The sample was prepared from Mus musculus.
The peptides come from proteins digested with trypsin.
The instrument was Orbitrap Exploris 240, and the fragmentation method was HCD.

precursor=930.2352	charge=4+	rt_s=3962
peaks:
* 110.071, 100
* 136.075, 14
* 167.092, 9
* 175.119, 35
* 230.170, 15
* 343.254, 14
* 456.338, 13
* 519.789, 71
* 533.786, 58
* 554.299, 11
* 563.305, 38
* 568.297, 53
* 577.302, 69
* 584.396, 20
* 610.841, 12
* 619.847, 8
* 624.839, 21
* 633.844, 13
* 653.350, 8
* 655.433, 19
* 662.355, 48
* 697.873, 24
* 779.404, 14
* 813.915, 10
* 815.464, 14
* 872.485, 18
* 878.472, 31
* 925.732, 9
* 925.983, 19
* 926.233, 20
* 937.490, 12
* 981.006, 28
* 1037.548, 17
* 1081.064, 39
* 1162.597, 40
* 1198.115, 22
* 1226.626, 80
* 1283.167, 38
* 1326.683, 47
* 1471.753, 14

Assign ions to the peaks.
- imm H, 110.071
- imm Y, 136.075
- y1, 175.119
- whole tag, 230.170
- b1, 343.254
- b2, 456.338
- b8²⁺, 533.786
- b9-H2O²⁺, 568.297
- b9²⁺, 577.302
- b3, 584.396
- b10-H2O²⁺, 624.839
- b10²⁺, 633.844
- b11-H2O²⁺, 653.350
- b4, 655.433
- b11²⁺, 662.355
- b12²⁺, 697.873
- y6, 779.404
- b14-H2O²⁺, 813.915
- b5, 815.464
- b6, 872.485
- y7, 878.472
- prec-H2O⁴⁺, 925.732
- prec-NH3⁴⁺, 925.983
- prec-NH3⁴⁺+i, 926.233
- y16²⁺, 937.490
- y17²⁺, 981.006
- y18²⁺, 1037.548
- y19²⁺, 1081.064
- y20²⁺, 1162.597
- y21²⁺, 1198.115
- y22²⁺, 1226.626
- y23²⁺, 1283.167
- y24²⁺, 1326.683
- y12-NH3, 1471.753

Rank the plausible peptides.
#1 (+229.16)-ILQAC(+57.02)GGHSLGAYSISSGIQPIREDVAQYIER: 0.99

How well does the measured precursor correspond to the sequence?
From the calculated m/z, 930.2360, an error of -0.8 ppm follows.